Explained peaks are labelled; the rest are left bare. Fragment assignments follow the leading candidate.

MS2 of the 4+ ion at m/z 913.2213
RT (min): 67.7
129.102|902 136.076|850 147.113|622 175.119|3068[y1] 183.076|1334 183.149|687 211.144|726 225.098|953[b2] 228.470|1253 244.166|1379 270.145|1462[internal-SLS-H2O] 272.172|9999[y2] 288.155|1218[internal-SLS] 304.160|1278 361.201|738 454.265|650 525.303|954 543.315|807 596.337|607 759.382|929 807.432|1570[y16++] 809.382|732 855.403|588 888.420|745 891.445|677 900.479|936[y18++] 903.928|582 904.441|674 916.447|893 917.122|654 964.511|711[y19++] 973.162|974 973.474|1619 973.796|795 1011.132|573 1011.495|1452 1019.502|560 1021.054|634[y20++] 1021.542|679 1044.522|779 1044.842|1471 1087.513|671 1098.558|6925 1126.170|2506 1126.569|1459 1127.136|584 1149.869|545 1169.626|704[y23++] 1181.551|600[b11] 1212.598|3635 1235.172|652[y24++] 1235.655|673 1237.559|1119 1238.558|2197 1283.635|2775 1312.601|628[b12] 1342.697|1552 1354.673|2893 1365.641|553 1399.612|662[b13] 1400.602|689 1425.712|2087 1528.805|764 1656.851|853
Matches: {"SHPSLSTTNQQMSPIIQSVGSTSSSPALLGIRDPR": 0.90}
Modifications: none; Theoretical neutral mass: 3648.8530 Da; Error: +0.9 ppm; Matched intensity: 28%; Measured neutral mass: 3648.856 Da

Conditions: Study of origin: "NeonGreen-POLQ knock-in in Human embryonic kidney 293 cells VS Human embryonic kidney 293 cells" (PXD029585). Sample source (organism): Homo sapiens. Experimental condition: strain: HEK-293T; material: nuclear extract; extract: mNeonGreen-Trap immunoprecipitation. Digestion of the proteins employed trypsin. The instrument in this experiment was Orbitrap Exploris 480; ions were fragmented by HCD.